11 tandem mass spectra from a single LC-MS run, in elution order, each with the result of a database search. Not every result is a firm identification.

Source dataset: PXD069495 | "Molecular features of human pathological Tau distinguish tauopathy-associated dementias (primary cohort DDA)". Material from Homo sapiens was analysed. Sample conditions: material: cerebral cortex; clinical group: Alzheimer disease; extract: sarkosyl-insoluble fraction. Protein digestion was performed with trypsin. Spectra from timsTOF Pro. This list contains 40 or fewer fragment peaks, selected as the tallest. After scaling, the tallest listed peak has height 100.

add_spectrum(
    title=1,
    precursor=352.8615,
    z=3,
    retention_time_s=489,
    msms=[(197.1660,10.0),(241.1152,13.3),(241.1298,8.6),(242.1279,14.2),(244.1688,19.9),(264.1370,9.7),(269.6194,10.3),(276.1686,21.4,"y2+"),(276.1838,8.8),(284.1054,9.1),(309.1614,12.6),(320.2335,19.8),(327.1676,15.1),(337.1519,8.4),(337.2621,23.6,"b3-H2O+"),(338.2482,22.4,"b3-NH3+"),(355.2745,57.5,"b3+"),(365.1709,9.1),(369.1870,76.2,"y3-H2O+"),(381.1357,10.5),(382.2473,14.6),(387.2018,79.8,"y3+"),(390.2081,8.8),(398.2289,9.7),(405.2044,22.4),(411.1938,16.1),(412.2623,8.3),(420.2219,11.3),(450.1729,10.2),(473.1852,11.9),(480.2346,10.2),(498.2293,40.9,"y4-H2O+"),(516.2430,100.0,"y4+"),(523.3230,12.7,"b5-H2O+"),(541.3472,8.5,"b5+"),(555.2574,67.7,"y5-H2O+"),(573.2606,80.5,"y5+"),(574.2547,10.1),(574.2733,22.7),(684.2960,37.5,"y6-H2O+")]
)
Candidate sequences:
  KLLEGEE(-h2o)TR [about even]
  KLLEGEET(-h2o)R [less likely]
  KLLEGE(-h2o)ETR [less likely]

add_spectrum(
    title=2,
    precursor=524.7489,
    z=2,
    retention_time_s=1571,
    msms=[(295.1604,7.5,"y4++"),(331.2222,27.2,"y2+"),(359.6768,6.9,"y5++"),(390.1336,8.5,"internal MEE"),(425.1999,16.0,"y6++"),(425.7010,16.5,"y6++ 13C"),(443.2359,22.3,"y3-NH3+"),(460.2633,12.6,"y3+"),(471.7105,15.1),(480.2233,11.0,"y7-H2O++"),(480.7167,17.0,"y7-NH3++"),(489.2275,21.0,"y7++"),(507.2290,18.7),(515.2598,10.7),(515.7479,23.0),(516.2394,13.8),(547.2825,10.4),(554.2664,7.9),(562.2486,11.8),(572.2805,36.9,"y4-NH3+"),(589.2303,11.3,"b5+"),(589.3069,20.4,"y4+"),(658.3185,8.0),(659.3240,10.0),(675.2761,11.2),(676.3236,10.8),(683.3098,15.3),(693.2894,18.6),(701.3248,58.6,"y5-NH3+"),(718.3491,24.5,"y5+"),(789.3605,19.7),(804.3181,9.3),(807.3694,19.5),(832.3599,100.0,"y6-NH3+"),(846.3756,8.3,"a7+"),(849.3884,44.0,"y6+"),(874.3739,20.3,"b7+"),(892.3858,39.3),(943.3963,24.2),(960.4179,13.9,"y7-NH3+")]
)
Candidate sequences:
  AQMEEERR [almost certain]

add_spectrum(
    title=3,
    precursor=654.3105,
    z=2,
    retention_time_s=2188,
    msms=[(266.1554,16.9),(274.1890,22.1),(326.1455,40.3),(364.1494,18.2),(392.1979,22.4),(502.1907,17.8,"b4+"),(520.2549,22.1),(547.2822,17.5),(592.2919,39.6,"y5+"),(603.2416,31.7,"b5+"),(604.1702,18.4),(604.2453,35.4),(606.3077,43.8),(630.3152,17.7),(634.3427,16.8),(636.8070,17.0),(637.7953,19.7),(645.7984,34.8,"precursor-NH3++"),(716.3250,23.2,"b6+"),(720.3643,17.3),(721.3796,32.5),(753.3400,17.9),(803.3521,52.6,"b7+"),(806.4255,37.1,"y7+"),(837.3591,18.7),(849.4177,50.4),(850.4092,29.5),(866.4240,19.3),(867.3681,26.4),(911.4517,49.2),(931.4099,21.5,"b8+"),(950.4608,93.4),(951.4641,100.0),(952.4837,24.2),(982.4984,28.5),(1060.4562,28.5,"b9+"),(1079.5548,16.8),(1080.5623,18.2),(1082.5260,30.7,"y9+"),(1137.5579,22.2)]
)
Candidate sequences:
  QD(-h2o)FETLSQETK [highly likely]

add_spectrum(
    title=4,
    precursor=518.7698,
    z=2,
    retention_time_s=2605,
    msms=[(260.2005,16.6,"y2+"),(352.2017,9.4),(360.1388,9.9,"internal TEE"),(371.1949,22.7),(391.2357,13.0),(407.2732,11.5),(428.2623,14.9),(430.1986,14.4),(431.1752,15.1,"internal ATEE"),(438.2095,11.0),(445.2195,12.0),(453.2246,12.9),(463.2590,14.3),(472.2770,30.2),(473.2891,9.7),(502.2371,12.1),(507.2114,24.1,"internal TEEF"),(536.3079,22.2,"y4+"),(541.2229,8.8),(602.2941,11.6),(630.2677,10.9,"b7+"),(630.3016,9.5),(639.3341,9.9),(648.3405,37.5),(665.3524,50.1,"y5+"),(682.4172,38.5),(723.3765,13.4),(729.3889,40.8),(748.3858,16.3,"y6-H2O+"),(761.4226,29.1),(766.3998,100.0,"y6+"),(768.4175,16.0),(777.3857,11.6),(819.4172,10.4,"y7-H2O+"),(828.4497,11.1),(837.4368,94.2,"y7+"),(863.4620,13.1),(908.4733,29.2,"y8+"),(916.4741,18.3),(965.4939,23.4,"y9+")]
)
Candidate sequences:
  AGAATEEFIK [almost certain]

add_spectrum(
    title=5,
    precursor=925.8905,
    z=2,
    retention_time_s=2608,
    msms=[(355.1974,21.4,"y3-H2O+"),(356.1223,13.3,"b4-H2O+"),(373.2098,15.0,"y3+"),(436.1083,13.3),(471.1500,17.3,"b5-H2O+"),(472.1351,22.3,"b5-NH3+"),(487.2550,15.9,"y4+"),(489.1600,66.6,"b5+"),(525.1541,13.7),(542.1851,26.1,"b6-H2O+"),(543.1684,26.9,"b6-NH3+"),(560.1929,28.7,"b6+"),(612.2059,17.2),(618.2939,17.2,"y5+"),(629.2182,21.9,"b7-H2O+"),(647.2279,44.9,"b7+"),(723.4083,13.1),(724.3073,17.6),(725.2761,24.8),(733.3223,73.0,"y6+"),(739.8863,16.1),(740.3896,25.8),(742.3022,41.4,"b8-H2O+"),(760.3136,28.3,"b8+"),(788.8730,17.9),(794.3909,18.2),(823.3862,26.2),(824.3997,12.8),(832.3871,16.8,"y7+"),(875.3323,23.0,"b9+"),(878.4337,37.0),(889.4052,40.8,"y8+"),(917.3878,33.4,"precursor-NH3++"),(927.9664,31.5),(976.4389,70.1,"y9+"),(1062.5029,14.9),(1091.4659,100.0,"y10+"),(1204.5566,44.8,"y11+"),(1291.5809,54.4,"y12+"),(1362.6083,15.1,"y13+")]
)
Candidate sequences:
  N(deam)GSNDASLDSGVDMNEPK [almost certain]

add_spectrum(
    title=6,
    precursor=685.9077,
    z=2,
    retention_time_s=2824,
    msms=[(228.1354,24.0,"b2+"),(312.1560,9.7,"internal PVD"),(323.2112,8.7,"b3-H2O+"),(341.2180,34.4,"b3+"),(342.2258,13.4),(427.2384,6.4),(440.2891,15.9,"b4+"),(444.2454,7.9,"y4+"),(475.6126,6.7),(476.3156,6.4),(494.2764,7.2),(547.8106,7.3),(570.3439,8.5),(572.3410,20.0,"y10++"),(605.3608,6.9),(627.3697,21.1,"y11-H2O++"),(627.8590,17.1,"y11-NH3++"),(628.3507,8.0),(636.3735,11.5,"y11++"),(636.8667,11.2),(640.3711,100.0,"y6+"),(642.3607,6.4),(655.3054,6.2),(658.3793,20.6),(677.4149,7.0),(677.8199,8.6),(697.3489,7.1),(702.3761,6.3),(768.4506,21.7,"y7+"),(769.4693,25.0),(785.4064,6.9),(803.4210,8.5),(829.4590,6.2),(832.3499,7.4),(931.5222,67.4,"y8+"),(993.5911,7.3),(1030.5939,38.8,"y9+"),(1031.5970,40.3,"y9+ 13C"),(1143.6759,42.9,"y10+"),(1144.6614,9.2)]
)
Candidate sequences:
  VQIVYKPVDLS(-h2o)K [about even]
  VQIVYKPVD(-h2o)LSK [about even]

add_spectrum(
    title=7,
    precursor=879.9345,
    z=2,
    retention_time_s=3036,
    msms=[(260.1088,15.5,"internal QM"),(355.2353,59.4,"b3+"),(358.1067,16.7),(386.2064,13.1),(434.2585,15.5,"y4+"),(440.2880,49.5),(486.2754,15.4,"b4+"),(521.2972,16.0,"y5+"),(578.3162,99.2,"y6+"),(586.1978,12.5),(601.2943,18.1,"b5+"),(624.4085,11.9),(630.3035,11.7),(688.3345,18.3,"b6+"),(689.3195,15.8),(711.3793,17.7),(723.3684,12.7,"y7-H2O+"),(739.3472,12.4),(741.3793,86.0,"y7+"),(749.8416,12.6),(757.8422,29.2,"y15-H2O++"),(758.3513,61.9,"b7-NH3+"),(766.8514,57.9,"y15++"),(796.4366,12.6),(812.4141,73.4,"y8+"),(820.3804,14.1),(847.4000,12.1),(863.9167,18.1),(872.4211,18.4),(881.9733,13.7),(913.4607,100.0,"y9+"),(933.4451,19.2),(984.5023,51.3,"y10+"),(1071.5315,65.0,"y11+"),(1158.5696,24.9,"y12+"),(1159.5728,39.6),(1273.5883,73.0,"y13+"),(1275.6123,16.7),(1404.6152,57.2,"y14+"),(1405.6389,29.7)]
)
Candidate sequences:
  LLQMDSSATAYGSTVSK [almost certain]

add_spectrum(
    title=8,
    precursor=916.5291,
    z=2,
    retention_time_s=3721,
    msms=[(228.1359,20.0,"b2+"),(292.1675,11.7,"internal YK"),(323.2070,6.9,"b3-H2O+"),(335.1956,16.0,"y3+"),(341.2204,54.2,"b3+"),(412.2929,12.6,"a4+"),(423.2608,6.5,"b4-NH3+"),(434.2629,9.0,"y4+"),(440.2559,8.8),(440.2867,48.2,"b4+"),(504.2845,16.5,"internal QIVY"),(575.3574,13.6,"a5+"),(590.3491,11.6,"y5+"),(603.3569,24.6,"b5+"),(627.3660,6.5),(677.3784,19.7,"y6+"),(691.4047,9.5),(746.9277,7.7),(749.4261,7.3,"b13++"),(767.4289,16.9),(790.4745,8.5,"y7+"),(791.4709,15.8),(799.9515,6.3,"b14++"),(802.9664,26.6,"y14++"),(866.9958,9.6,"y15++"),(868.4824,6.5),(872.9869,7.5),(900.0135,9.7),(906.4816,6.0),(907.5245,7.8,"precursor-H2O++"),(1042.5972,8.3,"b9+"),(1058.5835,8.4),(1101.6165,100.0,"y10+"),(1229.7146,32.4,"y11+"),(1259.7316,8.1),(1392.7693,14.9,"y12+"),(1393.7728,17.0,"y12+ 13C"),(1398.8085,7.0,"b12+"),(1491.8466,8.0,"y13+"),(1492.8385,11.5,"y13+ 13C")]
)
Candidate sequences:
  VQIVYKPVDLSK(fo)VTSK [more likely than not]
  VQIVYKPVDLS(fo)KVTSK [less likely]

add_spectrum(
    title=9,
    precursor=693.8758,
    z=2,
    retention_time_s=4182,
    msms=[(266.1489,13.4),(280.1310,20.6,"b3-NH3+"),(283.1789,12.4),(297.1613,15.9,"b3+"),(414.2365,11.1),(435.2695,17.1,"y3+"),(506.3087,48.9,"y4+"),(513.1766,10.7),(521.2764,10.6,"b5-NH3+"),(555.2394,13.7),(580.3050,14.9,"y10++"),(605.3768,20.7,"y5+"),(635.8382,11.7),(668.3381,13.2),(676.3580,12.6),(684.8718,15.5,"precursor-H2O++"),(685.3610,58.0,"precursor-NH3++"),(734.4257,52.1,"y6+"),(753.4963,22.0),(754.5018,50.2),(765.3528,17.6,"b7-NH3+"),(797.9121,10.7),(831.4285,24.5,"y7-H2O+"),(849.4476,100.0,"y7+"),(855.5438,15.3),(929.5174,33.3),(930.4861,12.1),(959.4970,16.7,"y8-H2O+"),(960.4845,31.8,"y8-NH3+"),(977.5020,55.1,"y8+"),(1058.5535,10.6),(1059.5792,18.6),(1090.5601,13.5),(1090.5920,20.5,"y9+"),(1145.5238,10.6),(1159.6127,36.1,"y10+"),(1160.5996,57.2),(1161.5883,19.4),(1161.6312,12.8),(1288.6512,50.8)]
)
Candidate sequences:
  VQS(-h2o)LQDEVAFLR [highly likely]

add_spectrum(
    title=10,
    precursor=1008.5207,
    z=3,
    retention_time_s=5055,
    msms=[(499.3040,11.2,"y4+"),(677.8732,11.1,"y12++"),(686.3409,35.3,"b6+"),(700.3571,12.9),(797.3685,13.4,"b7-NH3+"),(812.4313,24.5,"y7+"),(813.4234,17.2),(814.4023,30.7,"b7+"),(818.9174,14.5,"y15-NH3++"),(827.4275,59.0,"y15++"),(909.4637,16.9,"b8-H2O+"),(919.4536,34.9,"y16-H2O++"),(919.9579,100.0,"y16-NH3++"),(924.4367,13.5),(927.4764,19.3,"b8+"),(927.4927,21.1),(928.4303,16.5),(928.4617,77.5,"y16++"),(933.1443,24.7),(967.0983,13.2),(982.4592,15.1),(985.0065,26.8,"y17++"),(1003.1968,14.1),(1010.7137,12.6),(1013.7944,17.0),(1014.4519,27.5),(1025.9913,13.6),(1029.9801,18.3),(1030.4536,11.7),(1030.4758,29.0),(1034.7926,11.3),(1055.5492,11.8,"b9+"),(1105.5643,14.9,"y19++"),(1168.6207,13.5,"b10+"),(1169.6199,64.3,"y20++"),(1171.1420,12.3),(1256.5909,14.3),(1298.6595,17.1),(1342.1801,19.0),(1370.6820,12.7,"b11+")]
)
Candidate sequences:
  VELSEQQLQLW(ox)PSDVDKLSPTDNLPR [about even]

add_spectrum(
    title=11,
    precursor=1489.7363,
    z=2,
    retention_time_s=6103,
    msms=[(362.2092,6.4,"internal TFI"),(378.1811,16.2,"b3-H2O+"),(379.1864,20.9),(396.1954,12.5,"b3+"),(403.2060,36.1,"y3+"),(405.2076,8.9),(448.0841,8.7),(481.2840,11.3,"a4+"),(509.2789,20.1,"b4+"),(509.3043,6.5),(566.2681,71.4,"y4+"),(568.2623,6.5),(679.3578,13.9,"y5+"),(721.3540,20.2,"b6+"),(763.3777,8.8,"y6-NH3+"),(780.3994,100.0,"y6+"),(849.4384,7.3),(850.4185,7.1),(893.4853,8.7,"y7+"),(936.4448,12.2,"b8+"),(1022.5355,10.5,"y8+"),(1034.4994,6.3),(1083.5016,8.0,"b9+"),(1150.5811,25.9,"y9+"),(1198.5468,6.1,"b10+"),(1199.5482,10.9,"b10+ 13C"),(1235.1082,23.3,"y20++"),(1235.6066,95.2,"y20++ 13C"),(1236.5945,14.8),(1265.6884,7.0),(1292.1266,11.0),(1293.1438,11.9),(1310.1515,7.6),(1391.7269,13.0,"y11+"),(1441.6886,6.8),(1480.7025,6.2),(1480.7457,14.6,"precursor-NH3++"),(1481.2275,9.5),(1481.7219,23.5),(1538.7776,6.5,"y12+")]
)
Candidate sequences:
  FTFIPDQSFDQLFQLQEITLYNNR via the M+1 peak [about even]
  FTFIPDQSFDQ(deam)LFQLQEITLYNNR [about even]